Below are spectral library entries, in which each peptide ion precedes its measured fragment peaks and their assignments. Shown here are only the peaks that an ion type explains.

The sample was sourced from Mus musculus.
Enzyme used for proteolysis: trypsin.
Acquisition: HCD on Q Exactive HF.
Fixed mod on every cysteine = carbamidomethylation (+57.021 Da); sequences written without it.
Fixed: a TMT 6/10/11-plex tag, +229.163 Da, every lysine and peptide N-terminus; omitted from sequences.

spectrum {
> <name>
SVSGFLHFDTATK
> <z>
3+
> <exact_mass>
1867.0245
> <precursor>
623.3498
Ion at 120.081, int. 484 imm. F
Ion at 230.170, int. 881 cleaved tag
Ion at 251.150, int. 78 internal-LH
Ion at 317.202, int. 115 b(1)+
Ion at 376.275, int. 393 y(1)+
Ion at 400.162, int. 67 internal-HFD
Ion at 477.323, int. 275 y(2)+
Ion at 503.303, int. 101 b(3)+
Ion at 548.361, int. 99 y(3)+
Ion at 560.324, int. 627 b(4)+
Ion at 649.409, int. 125 y(4)+
Ion at 679.398, int. 571 a(5)+
Ion at 707.392, int. 1000 b(5)+
Ion at 764.437, int. 256 y(5)+
Ion at 820.478, int. 493 b(6)+
}
How sure: 99%